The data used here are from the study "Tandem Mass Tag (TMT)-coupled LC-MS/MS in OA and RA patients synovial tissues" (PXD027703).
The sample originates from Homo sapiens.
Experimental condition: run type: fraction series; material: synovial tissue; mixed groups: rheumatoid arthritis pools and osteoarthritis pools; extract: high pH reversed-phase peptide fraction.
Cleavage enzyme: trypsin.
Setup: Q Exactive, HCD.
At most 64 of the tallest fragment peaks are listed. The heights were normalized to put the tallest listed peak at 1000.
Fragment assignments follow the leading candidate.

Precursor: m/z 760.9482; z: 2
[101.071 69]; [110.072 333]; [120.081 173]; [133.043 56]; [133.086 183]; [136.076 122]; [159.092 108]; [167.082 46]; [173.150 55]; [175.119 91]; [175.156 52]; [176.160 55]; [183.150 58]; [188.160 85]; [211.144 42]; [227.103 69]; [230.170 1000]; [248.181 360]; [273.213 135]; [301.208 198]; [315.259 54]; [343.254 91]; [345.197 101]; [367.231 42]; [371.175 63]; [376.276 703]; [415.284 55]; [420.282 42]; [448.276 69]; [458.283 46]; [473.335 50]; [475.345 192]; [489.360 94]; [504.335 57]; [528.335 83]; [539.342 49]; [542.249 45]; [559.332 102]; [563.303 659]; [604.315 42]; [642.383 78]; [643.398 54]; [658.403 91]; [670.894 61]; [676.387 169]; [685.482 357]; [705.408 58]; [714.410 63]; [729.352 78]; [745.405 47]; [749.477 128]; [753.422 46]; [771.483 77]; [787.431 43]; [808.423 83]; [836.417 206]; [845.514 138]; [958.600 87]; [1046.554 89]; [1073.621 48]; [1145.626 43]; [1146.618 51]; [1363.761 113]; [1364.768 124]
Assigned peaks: y1 +K[TMT6plex] at 376.276; y2 +V at 475.345; y4 +PL at 685.482; y5 +C[Carbamidomethyl] at 845.514; y6 +I at 958.600; y7 +D at 1073.621; b1 +[TMT6plex]-A at 301.208; b2 +F at 448.276; b3 +D at 563.303; b4 +I at 676.387; b5 +C[Carbamidomethyl] at 836.417; b7 +PL at 1046.554; b8 +V at 1145.626; a1 at 273.213; a2 at 420.282; a5 at 808.423; int. PL-28 at 183.150; int. PL at 211.144; int. IC[Carbamidomethyl]P at 371.175; immonium F at 120.081; immonium C(cam) at 133.043; tag ion at 230.170
Peptide call: [TMT6plex]-AFDIC[Carbamidomethyl]PLVK[TMT6plex]
How sure: 99%
Modified residues: a TMT 6/10/11-plex tag on the N-terminus, carbamidomethylation on C5 and a TMT 6/10/11-plex tag on K9; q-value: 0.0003; From protein: Complement C5 (C5, P01031); Protein positions: 1155-1163; Order taken from the database: P6-L7